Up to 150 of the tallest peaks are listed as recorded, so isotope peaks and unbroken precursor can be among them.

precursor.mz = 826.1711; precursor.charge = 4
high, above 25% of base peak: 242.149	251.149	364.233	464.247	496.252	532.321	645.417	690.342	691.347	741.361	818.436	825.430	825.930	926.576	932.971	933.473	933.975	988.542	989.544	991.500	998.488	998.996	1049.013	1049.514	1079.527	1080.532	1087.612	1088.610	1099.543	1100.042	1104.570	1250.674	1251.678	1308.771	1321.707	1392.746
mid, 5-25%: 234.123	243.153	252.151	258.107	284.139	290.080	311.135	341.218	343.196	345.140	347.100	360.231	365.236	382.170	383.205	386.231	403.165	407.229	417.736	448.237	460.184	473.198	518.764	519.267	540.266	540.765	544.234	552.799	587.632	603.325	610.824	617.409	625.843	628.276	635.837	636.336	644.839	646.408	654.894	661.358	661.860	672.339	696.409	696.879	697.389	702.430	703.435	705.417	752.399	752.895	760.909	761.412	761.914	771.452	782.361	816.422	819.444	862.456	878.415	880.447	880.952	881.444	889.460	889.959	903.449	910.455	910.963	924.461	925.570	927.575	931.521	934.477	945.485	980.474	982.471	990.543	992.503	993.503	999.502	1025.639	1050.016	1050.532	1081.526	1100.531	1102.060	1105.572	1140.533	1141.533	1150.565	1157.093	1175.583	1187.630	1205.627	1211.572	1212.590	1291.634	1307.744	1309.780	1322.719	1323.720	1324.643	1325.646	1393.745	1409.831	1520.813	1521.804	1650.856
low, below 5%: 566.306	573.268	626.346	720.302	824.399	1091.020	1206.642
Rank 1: LHLPALGC[Carbamidomethyl]ELTTMSQEQAAYVGIKPEGPYK
Posterior probability: 99%
Mods: carbamidomethylation on C8 | Formula: C147H233N37O45S2 | Calculated mass: 3300.6523 Da | Mass error: +0.9 ppm | Share of listed intensity explained: 72% | Backbone bonds with an ion: 23 of 29 | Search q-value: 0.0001 | Protein: Adenosylhomocysteinase (TGGT1_225050, S7UW44) | Location: 553-582
Fragment annotation:
| m/z | ion |
|---|---|
| 988.542 | y9 |
| 364.233 | b3 |
| 690.342 | y6 |
| 991.500 | b9 |
| 251.149 | b2 |
| 932.971 | y17 2+ |
| 933.473 | y17 2+ isotope |
| 242.149 | int. ALG |
| 1250.674 | y11 |
| 1087.612 | y10 |
| 1049.514 | y19 2+ isotope |
| 818.436 | y7 |
| 1321.707 | y12 |
| 998.488 | y18 2+ |
| 1099.543 | y20 2+ |
| 1100.042 | y20 2+ isotope |
| 989.544 | y9 isotope |
| 645.417 | b6 |
| 1049.013 | y19 2+ |
| 464.247 | y4 |
| 933.975 | y17 2+ 2nd isotope |
| 1251.678 | y11 isotope |
| 532.321 | b5 |
| 1392.746 | y13 |
| 998.996 | y18 2+ isotope |
| 691.347 | y6 isotope |
| 1104.570 | b10 |
| 1088.610 | y10 isotope |
| 496.252 | b9 2+ |
| 702.430 | b7 |
| 992.503 | b9 isotope |
| 1050.016 | y19 2+ 2nd isotope |
| 999.502 | y18 2+ 2nd isotope |
| 365.236 | b3 isotope |
| 862.456 | b8 |
| 819.444 | y7 isotope |
| 1322.719 | y12 isotope |
| 889.460 | y16 2+ |
| 1393.745 | y13 isotope |
| 752.399 | y14-NH3 2+ |
| 889.959 | y16 2+ isotope |
| 628.276 | int. PALGC[Carbamidomethyl]E |
| 880.952 | y16-NH3 2+ |
| 760.909 | y14 2+ |
| 644.839 | b12-H2O 2+ |
| 703.435 | b7 isotope |
| 347.100 | int. GC[Carbamidomethyl]E |
| 552.799 | b10 2+ |
| 761.412 | y14 2+ isotope |
| 625.843 | y11 2+ |
| 290.080 | int. C[Carbamidomethyl]E |
| 1105.572 | b10 isotope |
| 993.503 | b9 2nd isotope |
| 672.339 | y6-H2O |
| 990.543 | y9 2nd isotope |
| 460.184 | int. LGC[Carbamidomethyl]E |
| 1187.630 | b11-H2O |
| 696.879 | y13 2+ |
| 924.461 | y17-NH3 2+ |
| 1520.813 | y14 |
| 1323.720 | y12 2nd isotope |
| 982.471 | b18-NH3 2+ |
| 617.409 | a6 |
| 345.140 | int. SQE |
| 603.325 | b11 2+ |
| 931.521 | y8 |
| 1205.627 | b11 |
| 752.895 | y14-NH3 2+ isotope |
| 934.477 | y17 2+ 3rd isotope |
| 661.358 | y12 2+ |
| 816.422 | y15-H2O 2+ |
| 473.198 | int. SQEQ |
| 661.860 | y12 2+ isotope |
| 1521.804 | y14 isotope |
| 407.229 | y3 |
| 252.151 | b2 isotope |
| 880.447 | y16-H2O 2+ |
| 761.914 | y14 2+ 2nd isotope |
| 243.153 | int. ALG isotope |
| 258.107 | int. QE |
| 403.165 | int. C[Carbamidomethyl]EL |
| 626.346 | y11 2+ isotope |
| 1091.020 | y20-NH3 2+ |

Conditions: Sample organism: Toxoplasma gondii GT1. Toxoplasma gondii tachyzoites with the rhoptry kinase RON13 knocked down were compared with parental parasites. RON4 was immunoprecipitated and analysed by mass spectrometry to study the RON complex. The study aims to show how RON13 affects phosphorylation and invasion. Peptides were generated by digestion with trypsin. Data were collected on Q Exactive Plus.